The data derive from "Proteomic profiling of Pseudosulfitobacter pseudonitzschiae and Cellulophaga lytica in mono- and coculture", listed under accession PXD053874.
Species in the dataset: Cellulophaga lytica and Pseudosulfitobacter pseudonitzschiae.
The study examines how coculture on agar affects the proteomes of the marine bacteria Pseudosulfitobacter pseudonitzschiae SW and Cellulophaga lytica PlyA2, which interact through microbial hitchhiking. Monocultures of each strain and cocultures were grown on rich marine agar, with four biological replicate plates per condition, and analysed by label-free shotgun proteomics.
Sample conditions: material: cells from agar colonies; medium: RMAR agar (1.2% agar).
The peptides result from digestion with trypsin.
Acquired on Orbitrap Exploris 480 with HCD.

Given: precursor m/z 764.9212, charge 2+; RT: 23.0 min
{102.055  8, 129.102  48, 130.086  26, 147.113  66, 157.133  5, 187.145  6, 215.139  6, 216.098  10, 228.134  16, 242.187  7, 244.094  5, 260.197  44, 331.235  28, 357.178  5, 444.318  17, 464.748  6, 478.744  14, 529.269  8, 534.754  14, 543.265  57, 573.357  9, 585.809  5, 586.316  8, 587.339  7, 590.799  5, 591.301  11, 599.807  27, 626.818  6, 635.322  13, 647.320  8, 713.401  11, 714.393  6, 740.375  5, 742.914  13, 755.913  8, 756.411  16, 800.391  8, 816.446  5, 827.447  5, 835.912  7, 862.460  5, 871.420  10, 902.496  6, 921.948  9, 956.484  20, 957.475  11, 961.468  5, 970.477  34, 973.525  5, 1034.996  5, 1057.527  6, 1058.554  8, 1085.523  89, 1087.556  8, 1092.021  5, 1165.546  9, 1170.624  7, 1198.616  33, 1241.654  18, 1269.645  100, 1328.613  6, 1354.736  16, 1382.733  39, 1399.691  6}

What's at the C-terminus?
K = lysine.

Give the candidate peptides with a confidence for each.
TNVRLENEELAIK
Confidence in the match: high

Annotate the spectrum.
102.055 E immonium, 129.102 y1-H2O, 130.086 y1-NH3, 147.113 y1, 216.098 b2, 242.187 y2-H2O, 244.094 internal EN, 260.197 y2, 331.235 y3, 357.178 internal LEN, 444.318 y4, 478.744 b8++, 534.754 b9-NH3++, 543.265 b9++, 573.357 y5, 590.799 b10-H2O++, 591.301 b10-NH3++, 599.807 b10++, 626.818 b11-NH3++, 635.322 b11++, 713.401 b6, 714.393 y12++, 755.913 parent-H2O++, 756.411 parent-NH3++, 816.446 y7, 827.447 b7, 956.484 b8, 1057.527 a9, 1085.523 b9, 1198.616 b10, 1241.654 a11, 1269.645 b11, 1354.736 a12, 1382.733 b12

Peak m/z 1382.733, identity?
The ion b12 gives the peak at m/z 1382.733; it corresponds to the first 12 residues (TNVRLENEELAI), charge 1+.

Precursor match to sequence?
Expected m/z 764.9201; deviation +1.4 ppm.